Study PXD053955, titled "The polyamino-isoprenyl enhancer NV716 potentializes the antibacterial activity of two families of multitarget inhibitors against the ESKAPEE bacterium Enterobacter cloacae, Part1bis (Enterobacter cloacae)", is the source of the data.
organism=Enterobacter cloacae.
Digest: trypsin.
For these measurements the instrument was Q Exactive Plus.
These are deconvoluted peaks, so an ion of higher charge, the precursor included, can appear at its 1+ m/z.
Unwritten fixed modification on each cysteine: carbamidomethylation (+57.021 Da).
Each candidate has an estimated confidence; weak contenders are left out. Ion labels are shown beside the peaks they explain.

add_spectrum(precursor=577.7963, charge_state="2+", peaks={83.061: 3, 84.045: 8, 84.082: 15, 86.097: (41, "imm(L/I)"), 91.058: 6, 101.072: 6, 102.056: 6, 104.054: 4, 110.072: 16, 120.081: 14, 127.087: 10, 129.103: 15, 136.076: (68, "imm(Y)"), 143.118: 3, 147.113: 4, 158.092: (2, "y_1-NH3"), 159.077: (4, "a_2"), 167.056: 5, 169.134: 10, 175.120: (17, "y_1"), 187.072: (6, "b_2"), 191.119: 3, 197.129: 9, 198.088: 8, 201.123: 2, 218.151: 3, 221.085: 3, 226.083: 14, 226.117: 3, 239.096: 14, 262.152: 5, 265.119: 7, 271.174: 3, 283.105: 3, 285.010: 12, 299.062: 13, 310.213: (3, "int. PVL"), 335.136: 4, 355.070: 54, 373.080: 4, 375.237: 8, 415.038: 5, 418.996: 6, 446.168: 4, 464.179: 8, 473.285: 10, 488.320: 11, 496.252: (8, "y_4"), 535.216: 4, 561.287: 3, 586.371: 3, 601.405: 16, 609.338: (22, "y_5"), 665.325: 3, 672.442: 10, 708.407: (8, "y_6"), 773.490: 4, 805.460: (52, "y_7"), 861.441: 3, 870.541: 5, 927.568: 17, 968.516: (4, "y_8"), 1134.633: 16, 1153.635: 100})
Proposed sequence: DAYPVLYTGR
Conf.: 99%
Modified residues: none | Elemental formula: C53H79N13O16 | Matched intensity: 31% | Cleavages seen: 6 of 9 | From protein: Glycine dehydrogenase (decarboxylating) (gcvP, A0A7H8UD56) | Position in protein: 798-807 | Organism: Enterobacter cloacae | Stretches of unproven order: D1-A2, Y7-G9